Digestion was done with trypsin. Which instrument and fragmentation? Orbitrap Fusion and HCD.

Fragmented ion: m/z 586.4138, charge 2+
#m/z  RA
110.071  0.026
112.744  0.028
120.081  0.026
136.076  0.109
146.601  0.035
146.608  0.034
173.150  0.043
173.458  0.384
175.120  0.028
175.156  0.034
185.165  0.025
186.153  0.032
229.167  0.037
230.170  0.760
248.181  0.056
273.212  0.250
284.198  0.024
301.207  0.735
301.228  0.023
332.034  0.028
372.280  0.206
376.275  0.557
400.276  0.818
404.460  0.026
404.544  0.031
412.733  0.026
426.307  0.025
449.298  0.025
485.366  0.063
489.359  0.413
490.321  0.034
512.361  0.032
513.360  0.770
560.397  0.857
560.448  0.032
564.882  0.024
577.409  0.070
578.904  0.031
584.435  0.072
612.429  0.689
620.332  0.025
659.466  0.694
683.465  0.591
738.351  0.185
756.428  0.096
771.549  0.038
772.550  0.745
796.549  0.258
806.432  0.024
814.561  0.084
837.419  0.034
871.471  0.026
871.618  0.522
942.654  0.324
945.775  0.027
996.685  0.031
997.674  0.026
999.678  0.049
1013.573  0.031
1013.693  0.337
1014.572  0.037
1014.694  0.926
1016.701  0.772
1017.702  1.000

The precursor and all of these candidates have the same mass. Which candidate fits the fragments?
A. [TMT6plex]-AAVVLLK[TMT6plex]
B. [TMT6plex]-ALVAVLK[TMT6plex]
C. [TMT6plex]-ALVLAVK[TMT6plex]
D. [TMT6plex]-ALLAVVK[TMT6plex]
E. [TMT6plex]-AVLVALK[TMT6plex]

Select E ([TMT6plex]-AVLVALK[TMT6plex]). Ion matches (b and y): 6 for A, 8 for B, 6 for C, 4 for D and 12 for E.

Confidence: confident, 99%
Matched peaks: 376.275 -> y1 +K[TMT6plex]; 489.359 -> y2 +L; 560.397 -> y3 +A; 659.466 -> y4 +V; 772.550 -> y5 +L; 871.618 -> y6 +V; 301.207 -> b1 +[TMT6plex]-A; 400.276 -> b2 +V; 513.360 -> b3 +L; 612.429 -> b4 +V; 683.465 -> b5 +A; 796.549 -> b6 +L; 273.212 -> a1; 372.280 -> a2; 485.366 -> a3; 584.435 -> a4; 577.409 -> parent-H2O++; 284.198 -> int LVA; 230.170 -> intact tag